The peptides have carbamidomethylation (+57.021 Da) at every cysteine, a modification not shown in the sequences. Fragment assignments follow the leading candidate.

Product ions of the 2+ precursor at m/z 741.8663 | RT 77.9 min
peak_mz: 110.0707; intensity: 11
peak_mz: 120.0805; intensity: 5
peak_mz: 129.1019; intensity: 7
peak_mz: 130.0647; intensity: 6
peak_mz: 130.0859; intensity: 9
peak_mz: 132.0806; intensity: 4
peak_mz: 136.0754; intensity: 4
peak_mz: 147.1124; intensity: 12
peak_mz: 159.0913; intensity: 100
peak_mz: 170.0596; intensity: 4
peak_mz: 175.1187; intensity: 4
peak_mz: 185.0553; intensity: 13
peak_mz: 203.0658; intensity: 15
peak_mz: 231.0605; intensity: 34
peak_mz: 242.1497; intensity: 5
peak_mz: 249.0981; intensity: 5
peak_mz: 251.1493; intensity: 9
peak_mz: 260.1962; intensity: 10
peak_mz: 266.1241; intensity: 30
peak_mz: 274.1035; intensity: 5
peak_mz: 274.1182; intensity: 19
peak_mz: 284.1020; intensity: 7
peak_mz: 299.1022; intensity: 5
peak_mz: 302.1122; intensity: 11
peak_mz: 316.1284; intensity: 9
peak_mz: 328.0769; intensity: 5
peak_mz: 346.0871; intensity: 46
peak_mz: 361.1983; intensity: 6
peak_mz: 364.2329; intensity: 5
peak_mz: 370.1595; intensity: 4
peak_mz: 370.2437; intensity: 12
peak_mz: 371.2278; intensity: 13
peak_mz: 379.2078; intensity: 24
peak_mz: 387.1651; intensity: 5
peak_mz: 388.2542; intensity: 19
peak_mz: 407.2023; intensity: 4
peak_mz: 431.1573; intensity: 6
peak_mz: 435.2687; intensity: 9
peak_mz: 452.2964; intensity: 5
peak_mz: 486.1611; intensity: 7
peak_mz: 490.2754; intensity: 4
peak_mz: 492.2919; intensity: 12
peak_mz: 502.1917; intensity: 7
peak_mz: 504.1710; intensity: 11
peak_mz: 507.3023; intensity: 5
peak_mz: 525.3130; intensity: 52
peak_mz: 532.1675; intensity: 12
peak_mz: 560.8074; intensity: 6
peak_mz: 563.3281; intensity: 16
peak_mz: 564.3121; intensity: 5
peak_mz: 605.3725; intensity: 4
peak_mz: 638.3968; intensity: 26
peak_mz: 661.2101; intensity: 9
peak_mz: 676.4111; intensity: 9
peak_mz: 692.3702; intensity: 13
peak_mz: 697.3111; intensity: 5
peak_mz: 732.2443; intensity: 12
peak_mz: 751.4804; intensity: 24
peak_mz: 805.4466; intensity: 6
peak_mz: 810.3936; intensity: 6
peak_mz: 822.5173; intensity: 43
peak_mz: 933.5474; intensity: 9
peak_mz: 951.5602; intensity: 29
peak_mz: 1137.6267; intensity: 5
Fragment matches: y1 +K (147.1124); y2 +L (260.1962); y3 +Q (388.2542); y4 +H (525.3130); y5 +I (638.3968); y6 +L (751.4804); y7 +A (822.5173); y8 +E (951.5602); b2 +DD (231.0605); b3 +D (346.0871); b4 +W (532.1675); b5 +E (661.2101); b6 +A (732.2443); y1-H2O (129.1019); y1-NH3 (130.0859); y3-H2O (370.2437); y3-NH3 (371.2278); y4-H2O (507.3023); y8-H2O (933.5474); y9-NH3(2+) (560.8074); b3-H2O (328.0769); a2 (203.0658); a4 (504.1710); int. QL (242.1497); int. IH (251.1493); int. HQ (266.1241); int. DW-CO (274.1182); int. DW (302.1122); int. WE (316.1284); int. LIH (364.2329); int. IHQ (379.2078); int. WEA (387.1651); int. DWE (431.1573); int. ALIH (435.2687); int. LIHQ (492.2919); int. DWEA (502.1917); H immonium (110.0707); W immonium (159.0913)
Candidate: DDDWEALIHQLK
Confidence: secure, 99%
Alternative assignments: none in contention
Chemical formula: C66H99N17O22
Error: +2.0 ppm
Bonds covered: 10 of 11
Protein: Leucyl-cystinyl aminopeptidase (LNPEP, Q9UIQ6)
Species: Homo sapiens
Residues whose order the peaks leave open: none

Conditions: Biological source: Homo sapiens. Experimental condition: clinical group: histologically normal; time: adult; material: B cells; extract: basic reversed-phase peptide fractionation; method: basic reversed-phase fractionation, LTQ Orbitrap Elite; fraction: 12. Fragmentation mode: HCD.